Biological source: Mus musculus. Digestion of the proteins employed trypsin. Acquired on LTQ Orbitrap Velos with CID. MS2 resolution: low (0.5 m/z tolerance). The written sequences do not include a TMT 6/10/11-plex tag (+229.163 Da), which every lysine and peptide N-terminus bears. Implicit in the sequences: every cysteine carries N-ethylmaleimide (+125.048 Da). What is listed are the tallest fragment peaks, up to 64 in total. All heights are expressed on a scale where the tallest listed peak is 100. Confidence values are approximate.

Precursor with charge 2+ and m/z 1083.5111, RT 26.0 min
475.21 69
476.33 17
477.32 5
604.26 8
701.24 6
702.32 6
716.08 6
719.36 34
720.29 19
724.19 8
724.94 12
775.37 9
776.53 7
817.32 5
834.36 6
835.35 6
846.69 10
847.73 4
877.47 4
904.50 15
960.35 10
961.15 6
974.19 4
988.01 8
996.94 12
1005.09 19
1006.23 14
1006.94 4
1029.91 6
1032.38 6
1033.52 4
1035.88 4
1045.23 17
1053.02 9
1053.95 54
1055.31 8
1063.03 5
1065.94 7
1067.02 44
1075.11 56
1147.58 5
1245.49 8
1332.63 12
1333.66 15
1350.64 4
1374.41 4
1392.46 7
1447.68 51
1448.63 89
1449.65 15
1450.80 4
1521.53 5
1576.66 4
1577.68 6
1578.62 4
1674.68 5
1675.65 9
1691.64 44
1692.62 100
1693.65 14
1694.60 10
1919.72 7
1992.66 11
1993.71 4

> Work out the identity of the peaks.
475.21: y4; 1447.68: b10; 1691.64: b12; 719.36: y6; 720.29: y6 isotope; 476.33: y4 isotope; 904.50: b5; 1332.63: b9; 996.94: b15 2+; 846.69: b12 2+; 775.37: b4; 1245.49: y11-NH3; 702.32: y6-NH3; 834.36: y7; 701.24: y6-H2O; 817.32: y7-NH3; 1674.68: b12-NH3; 1576.66: b11; 1374.41: y12-NH3

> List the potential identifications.
IFREEQNGEDEDGGWR 99%

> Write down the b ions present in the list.
b4, b5, b9, b10, b11, b12 and b15.

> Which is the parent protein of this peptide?
GRB10-interacting GYF protein 2 (Gigyf2, Q6Y7W8), residues 207 to 222.